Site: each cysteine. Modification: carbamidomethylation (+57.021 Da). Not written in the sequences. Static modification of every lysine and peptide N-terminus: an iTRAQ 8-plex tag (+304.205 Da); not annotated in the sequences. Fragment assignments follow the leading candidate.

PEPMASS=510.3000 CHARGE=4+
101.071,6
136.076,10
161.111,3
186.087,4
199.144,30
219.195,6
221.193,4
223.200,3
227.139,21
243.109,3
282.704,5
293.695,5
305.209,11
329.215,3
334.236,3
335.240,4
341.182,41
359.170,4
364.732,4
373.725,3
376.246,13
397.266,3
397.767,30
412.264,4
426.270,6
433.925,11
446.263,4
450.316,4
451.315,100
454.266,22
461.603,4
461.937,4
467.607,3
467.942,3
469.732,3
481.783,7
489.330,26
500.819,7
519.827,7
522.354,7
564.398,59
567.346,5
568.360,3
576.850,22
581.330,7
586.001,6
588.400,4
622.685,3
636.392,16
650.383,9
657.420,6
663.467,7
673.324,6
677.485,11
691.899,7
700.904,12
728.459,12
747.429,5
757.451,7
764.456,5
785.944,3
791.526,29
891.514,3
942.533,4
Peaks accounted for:
451.315: y1 +K
522.354: y2 +A
636.392: y3 +N
764.456: y4 +Q
376.246: b1 +A
489.330: b2 +L
657.420: b4 +PA
728.459: b5 +A
891.514: b6 +Y
747.429: y4-NH3
101.071: imm(Q)
136.076: imm(Y)
305.209: tag ion
Match: ALPAAYAQALQNAK [99%]
Mods: only the fixed ones | Elemental formula: C78[13C]14H152N24[15N]2O25 | Error: -6.0 ppm | Protein match: Uncharacterized protein (PTTT1_LOCUS46680, A0A8J9X838) | Residues: 24-37

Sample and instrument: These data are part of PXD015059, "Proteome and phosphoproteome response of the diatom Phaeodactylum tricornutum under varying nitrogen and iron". Sample species: Phaeodactylum tricornutum. Recorded for this sample: material: cells. Proteolysis: trypsin. Spectra were acquired on LTQ Orbitrap Velos.